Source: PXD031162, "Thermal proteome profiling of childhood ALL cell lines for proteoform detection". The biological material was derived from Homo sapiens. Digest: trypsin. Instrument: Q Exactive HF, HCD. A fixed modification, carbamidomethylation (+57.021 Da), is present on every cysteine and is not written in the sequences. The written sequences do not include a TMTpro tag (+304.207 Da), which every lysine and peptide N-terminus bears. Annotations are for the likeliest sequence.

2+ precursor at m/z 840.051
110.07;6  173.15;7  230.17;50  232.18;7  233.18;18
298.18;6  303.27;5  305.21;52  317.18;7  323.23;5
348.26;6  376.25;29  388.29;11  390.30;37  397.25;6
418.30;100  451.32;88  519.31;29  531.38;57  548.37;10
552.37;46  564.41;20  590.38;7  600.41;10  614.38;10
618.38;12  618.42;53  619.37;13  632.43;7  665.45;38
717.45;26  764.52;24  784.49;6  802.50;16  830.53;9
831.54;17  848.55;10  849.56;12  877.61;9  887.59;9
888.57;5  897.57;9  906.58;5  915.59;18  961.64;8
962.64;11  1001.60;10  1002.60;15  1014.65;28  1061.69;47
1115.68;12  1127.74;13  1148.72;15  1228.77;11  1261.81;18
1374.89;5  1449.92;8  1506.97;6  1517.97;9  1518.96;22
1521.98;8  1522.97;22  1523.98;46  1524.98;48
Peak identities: 451.32 y1, 552.37 y2, 665.45 y3, 764.52 y4, 877.61 y5, 1061.69 y7, 1148.72 y8, 1261.81 y9, 418.30 b1, 531.38 b2, 802.50 b5, 915.59 b6, 1014.65 b7, 1127.74 b8, 600.41 b3-H2O, 784.49 b5-H2O, 897.57 b6-H2O, 390.30 a1, 887.59 a6, 831.54 parent-NH3++, 298.18 LSP internal, 397.25 PSIV internal, 305.21 whole tag
Proposed sequence: ILSPSIVLTK
Reliability: very strong
Alternatives: nothing close
Formula: C66[13C]14H141N13[15N]4O20 | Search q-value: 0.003 | Peptide ends: one end was not made by the enzyme | Order not shown by the fragments: P4-S5